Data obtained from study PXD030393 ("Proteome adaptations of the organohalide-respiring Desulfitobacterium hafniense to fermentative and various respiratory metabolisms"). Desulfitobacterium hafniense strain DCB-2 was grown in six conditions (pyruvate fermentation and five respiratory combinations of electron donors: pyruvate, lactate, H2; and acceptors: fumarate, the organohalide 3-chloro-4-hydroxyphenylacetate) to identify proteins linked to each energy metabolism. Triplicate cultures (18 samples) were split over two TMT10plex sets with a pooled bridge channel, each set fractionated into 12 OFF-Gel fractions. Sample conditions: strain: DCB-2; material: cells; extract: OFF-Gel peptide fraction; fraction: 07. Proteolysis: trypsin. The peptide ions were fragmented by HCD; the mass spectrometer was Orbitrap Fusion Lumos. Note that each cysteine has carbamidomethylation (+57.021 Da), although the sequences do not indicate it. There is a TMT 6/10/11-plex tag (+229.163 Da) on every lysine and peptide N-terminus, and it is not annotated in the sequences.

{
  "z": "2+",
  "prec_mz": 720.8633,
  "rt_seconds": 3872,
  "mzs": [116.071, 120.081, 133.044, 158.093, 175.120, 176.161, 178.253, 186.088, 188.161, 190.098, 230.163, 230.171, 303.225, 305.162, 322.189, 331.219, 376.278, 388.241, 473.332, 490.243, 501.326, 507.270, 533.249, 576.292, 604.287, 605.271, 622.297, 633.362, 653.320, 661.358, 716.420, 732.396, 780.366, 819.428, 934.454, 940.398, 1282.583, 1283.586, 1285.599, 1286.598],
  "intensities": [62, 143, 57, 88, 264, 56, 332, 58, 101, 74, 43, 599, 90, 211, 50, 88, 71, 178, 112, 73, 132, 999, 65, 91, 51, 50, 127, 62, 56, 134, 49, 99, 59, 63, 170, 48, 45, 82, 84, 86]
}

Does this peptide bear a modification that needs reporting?
Yes: deamidation on N7.

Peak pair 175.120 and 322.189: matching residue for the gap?
gap=147.069; residue=phenylalanine (F); residue mass=147.068

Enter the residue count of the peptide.
A total of 11 residues.

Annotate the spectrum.
ion	m/z
y1 +R	175.12
y2 +F	322.19
y4 +GQ	507.27
y5 +N(+0.98)	622.30
y7 +AS	780.37
y8 +C	940.40
b1 +T	331.22
b2 +G	388.24
b3 +I	501.33
b4 +C	661.36
b5 +A	732.40
b6 +S	819.43
b7 +N(+0.98)	934.45
y1-NH3	158.09
y2-NH3	305.16
y4-NH3	490.24
y5-NH3	605.27
a1	303.23
a3	473.33
a4	633.36
internal GQ	186.09
immonium F	120.08
immonium C(cam)	133.04
tag ion	230.17

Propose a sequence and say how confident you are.
TGICASN(+0.98)GQFR
Confidence: almost certain, 99%

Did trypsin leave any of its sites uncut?
No missed sites.